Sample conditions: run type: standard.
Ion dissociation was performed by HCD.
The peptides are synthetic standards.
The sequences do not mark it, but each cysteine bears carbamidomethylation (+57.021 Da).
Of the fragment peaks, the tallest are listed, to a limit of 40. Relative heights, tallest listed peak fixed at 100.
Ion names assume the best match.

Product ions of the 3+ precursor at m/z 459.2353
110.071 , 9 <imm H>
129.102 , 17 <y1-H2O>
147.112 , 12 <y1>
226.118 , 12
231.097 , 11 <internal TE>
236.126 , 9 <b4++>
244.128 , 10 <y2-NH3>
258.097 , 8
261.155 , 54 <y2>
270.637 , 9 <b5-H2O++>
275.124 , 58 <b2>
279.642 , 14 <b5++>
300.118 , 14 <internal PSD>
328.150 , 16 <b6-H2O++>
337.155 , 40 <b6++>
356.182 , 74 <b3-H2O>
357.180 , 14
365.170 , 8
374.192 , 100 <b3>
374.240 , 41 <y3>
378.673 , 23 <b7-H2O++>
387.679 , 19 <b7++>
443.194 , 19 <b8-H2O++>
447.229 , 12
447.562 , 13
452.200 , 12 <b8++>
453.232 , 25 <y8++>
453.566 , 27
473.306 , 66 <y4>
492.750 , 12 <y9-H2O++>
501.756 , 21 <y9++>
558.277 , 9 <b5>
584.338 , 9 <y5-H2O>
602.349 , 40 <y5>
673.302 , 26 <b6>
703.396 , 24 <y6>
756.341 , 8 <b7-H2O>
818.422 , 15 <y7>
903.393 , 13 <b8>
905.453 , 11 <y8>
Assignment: HHVPSDTEVINK
Conf.: 99%
Matched intensity: 90%; Bonds covered: 10 of 11